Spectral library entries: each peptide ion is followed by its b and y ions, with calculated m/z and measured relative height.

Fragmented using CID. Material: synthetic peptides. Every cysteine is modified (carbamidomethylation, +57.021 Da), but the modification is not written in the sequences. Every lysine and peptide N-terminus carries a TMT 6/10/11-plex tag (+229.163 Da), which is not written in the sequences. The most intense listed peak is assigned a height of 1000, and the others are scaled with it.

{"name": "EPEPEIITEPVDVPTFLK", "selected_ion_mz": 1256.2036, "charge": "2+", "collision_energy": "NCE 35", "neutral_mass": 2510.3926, "peaks": [[1927.099, 230, "y15"], [1875.979, 10, "b15"], [1774.931, 10, "b14"], [1701.004, 130, "y13"], [1677.878, 410, "b13"], [1587.920, 290, "y12"], [1578.810, 690, "b12"], [1474.835, 400, "y11"], [1463.783, 120, "b11"], [1373.788, 160, "y10"], [1364.715, 20, "b10"], [1267.662, 420, "b9"], [1244.745, 640, "y9"], [1147.692, 30, "y8"], [1138.619, 160, "b8"], [1077.101, 210, "y17²⁺"], [1048.624, 200, "y7"], [1037.572, 440, "b7"], [1028.574, 10, "y16²⁺"], [964.053, 50, "y15²⁺"], [933.597, 1000, "y6"], [924.488, 390, "b6"], [915.527, 40, "y14²⁺"], [834.529, 990, "y5"], [811.404, 250, "b5"], [737.921, 10, "y11²⁺"], [737.476, 40, "y4"], [636.428, 120, "y3"], [585.308, 410, "b3"], [489.360, 110, "y2"], [456.266, 10, "b2"], [376.276, 80, "y1"], [359.213, 90, "b1"]]}

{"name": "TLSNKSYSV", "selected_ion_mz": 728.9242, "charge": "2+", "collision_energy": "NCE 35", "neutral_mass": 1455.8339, "peaks": [[1126.631, 250, "y8"], [1089.667, 20, "b6"], [1013.547, 330, "y7"], [1002.635, 20, "b5"], [926.514, 140, "y6"], [812.472, 110, "y5"], [670.385, 610, "b8²⁺"], [645.377, 80, "b4"], [626.869, 1000, "b7²⁺"], [545.337, 580, "b6²⁺"], [531.334, 220, "b3"], [501.821, 330, "b5²⁺"], [444.302, 140, "b2"], [331.218, 180, "b1"]]}

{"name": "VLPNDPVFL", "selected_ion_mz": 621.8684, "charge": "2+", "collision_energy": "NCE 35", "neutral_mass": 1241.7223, "peaks": [[964.567, 1000, "b7"], [914.498, 108, "y8"], [801.414, 135, "y7"], [768.445, 297, "b5"], [653.418, 27, "b4"], [590.318, 27, "y5"], [475.292, 243, "y4"], [442.323, 162, "b2"], [329.239, 81, "b1"], [279.170, 378, "y2"]]}

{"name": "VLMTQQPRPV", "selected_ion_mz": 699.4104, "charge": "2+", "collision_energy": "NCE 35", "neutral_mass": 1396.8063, "peaks": [[1069.582, 863, "y9"], [1027.581, 45, "b7"], [956.498, 363, "y8"], [930.528, 500, "b6"], [825.458, 273, "y7"], [802.469, 182, "b5"], [724.410, 136, "y6"], [674.411, 136, "b4"], [640.871, 318, "b9²⁺"], [596.352, 91, "y5"], [592.345, 1000, "b8²⁺"], [573.363, 273, "b3"], [468.293, 273, "y4"], [442.323, 273, "b2"], [329.239, 363, "b1"]]}

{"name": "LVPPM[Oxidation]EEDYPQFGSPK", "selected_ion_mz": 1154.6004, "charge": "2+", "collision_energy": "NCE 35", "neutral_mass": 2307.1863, "peaks": [[1965.947, 60, "y15"], [1932.925, 20, "b15"], [1866.878, 890, "y14"], [1835.872, 120, "b14"], [1769.825, 50, "y13"], [1748.840, 40, "b13"], [1691.819, 50, "b12"], [1672.773, 20, "y12"], [1544.750, 40, "b11"], [1525.737, 30, "y11"], [1396.695, 90, "y10"], [1319.639, 270, "b9"], [1267.652, 60, "y9"], [1156.576, 30, "b8"], [1041.549, 60, "b7"], [989.562, 510, "y7"], [983.477, 80, "y15²⁺"], [933.943, 1000, "y14²⁺"], [912.506, 50, "b6"], [892.509, 70, "y6"], [885.416, 10, "y13²⁺"], [783.464, 30, "b5"], [764.450, 160, "y5"], [617.382, 120, "y4"], [560.361, 40, "y3"], [539.375, 30, "b3"], [473.328, 240, "y2"], [442.323, 600, "b2"], [376.276, 70, "y1"], [343.254, 150, "b1"]]}

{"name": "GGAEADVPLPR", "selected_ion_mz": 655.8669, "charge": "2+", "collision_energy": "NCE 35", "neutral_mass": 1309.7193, "peaks": [[1039.562, 40, "b9"], [1024.542, 10, "y10"], [829.425, 90, "b7"], [767.441, 30, "y7"], [730.357, 840, "b6"], [615.330, 30, "b5"], [581.377, 1000, "y5"], [544.293, 70, "b4"], [482.309, 60, "y4"], [415.250, 20, "b3"], [344.213, 10, "b2"], [272.172, 20, "y2"]]}

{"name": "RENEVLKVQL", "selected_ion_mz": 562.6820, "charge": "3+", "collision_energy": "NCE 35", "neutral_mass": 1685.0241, "peaks": [[1171.725, 30, "y8"], [970.552, 61, "b6"], [928.639, 151, "y6"], [857.468, 61, "b5"], [829.571, 303, "y5"], [777.972, 273, "b9²⁺"], [758.399, 182, "b4"], [716.487, 303, "y4"], [713.943, 697, "b8²⁺"], [664.409, 1000, "b7²⁺"], [650.887, 121, "y9²⁺"], [586.366, 91, "y8²⁺"], [515.314, 30, "b2"], [485.780, 364, "b6²⁺"], [429.238, 273, "b5²⁺"], [415.289, 151, "y5²⁺"], [386.271, 61, "b1"], [379.703, 575, "b4²⁺"], [359.229, 30, "y3"], [315.182, 151, "b3²⁺"], [260.160, 30, "y2"], [258.161, 61, "b2²⁺"]]}

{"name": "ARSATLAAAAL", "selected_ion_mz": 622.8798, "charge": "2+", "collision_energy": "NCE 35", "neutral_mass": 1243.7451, "peaks": [[1113.658, 10, "b10"], [1042.621, 50, "b9"], [971.584, 60, "b8"], [900.546, 50, "b7"], [829.509, 20, "b6"], [557.333, 1000, "b10²⁺"], [521.814, 930, "b9²⁺"], [486.295, 350, "b8²⁺"], [472.780, 30, "y10²⁺"], [450.777, 90, "b7²⁺"], [415.258, 20, "b6²⁺"], [203.139, 10, "y2"]]}

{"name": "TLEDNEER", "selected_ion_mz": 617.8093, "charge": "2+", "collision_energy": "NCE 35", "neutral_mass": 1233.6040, "peaks": [[1060.500, 290, "b7"], [931.457, 750, "b6"], [904.401, 140, "y7"], [802.414, 110, "b5"], [791.317, 70, "y6"], [688.371, 1000, "b4"], [662.274, 140, "y5"], [573.345, 270, "b3"], [547.247, 900, "y4"], [444.302, 90, "b2"], [433.204, 10, "y3"], [331.218, 60, "b1"], [304.162, 570, "y2"], [175.119, 40, "y1"]]}

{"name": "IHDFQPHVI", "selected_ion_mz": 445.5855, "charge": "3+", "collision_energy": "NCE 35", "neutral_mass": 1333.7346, "peaks": [[870.467, 60, "b5"], [855.436, 20, "y7"], [742.409, 40, "b4"], [740.409, 50, "y6"], [602.327, 130, "b8²⁺"], [595.340, 70, "b3"], [593.341, 50, "y5"], [552.793, 1000, "b7²⁺"], [484.264, 30, "b6²⁺"], [480.313, 90, "b2"], [465.282, 140, "y4"], [435.737, 200, "b5²⁺"], [428.222, 50, "y7²⁺"], [371.708, 110, "b4²⁺"], [370.708, 30, "y6²⁺"], [368.229, 40, "y3"], [343.254, 60, "b1"], [298.174, 220, "b3²⁺"], [297.174, 20, "y5²⁺"], [240.660, 80, "b2²⁺"], [231.170, 50, "y2"]]}

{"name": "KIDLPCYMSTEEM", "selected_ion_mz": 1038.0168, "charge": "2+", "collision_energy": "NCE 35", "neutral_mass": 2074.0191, "peaks": [[1796.933, 10, "b11"], [1566.842, 30, "b9"], [1479.810, 110, "b8"], [1348.770, 100, "b7"], [1260.495, 250, "y10"], [1185.707, 60, "b6"], [1147.410, 170, "y9"], [963.491, 500, "b12²⁺"], [928.623, 450, "b4"], [898.970, 330, "b11²⁺"], [890.327, 320, "y7"], [834.449, 120, "b10²⁺"], [815.539, 1000, "b3"], [783.925, 210, "b9²⁺"], [740.409, 350, "b8²⁺"], [727.264, 30, "y6"], [700.512, 70, "b2"], [674.889, 300, "b7²⁺"], [593.357, 90, "b6²⁺"], [587.428, 120, "b1"], [408.144, 140, "y3"]]}

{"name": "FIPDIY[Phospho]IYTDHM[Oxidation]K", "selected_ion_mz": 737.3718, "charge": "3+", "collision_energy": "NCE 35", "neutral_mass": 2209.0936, "peaks": [[1550.738, 140, "b10"], [1334.663, 80, "b8"], [1171.600, 180, "b7"], [1152.592, 40, "y7"], [1058.516, 310, "b6"], [1039.508, 120, "y6"], [917.438, 200, "y12²⁺"], [876.445, 230, "y5"], [860.896, 720, "y11²⁺"], [844.402, 280, "b11²⁺"], [815.486, 240, "b5"], [812.370, 230, "y10²⁺"], [775.397, 200, "y4"], [754.857, 170, "y9²⁺"], [702.402, 580, "b4"], [698.315, 520, "y8²⁺"], [660.370, 260, "y3"], [587.375, 140, "b3"], [576.800, 70, "y7²⁺"], [523.311, 180, "y2"], [520.258, 100, "y6²⁺"], [490.323, 650, "b2"], [438.726, 80, "y5²⁺"], [388.202, 50, "y4²⁺"], [377.239, 480, "b1"], [376.276, 1000, "y1"], [330.689, 270, "y3²⁺"], [262.159, 10, "y2²⁺"]]}

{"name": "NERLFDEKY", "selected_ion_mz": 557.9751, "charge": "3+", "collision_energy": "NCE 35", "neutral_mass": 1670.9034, "peaks": [[1043.561, 20, "y6"], [1004.536, 30, "b6"], [930.477, 30, "y5"], [783.409, 90, "y4"], [668.382, 480, "y3"], [664.856, 20, "y8²⁺"], [600.335, 120, "y7²⁺"], [567.293, 70, "b7²⁺"], [539.339, 140, "y2"], [522.284, 20, "y6²⁺"], [502.772, 1000, "b6²⁺"], [473.256, 80, "b2"], [445.258, 60, "b5²⁺"], [371.724, 20, "b4²⁺"], [344.213, 20, "b1"], [315.182, 80, "b3²⁺"], [182.081, 130, "y1"]]}